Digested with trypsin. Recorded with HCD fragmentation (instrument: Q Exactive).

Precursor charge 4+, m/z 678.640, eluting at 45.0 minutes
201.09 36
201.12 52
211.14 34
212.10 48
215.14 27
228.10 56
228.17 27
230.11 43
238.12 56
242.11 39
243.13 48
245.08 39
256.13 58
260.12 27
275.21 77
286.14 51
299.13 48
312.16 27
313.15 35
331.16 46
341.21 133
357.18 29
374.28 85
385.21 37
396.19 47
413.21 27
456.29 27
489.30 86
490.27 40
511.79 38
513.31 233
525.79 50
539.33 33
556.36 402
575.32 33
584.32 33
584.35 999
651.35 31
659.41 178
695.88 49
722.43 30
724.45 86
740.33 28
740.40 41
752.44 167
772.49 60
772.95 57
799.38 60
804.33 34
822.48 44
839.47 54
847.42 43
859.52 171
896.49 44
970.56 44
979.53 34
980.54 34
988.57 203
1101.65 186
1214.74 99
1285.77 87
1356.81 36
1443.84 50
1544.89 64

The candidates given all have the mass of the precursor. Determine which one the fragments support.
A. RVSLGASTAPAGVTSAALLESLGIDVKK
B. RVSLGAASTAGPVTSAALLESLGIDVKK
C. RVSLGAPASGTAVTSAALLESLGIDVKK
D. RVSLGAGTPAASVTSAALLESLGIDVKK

Pick C, RVSLGAPASGTAVTSAALLESLGIDVKK.

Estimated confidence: 99%
Interpreted peaks:
- 201.12: int. SL
- 212.10: int. GTA-H2O
- 215.14: int. LE-CO
- 228.17: int. VK
- 230.11: int. GTA
- 238.12: int. PAS-H2O
- 242.11: int. TSA-H2O
- 243.13: int. LE
- 256.13: int. PAS
- 260.12: int. TSA
- 275.21: y2
- 286.14: int. GID
- 313.15: int. PASG
- 331.16: int. TSAA
- 341.21: b7 2+
- 374.28: y3
- 385.21: int. GIDV
- 456.29: b4
- 489.30: y4
- 490.27: b11-H2O 2+
- 513.31: b5
- 525.79: b12-H2O 2+
- 556.36: a6
- 575.32: b13-H2O 2+
- 584.35: b6
- 659.41: y6
- 722.43: y14 2+
- 724.45: a8
- 740.40: b17-H2O 2+
- 752.44: b8
- 772.49: y7
- 772.95: y15 2+
- 822.48: y16 2+
- 839.47: b9
- 859.52: y8
- 896.49: b10
- 970.56: y9-H2O
- 979.53: b11-H2O
- 980.54: y20 2+
- 988.57: y9
- 1101.65: y10
- 1214.74: y11
- 1285.77: y12
- 1356.81: y13
- 1443.84: y14
- 1544.89: y15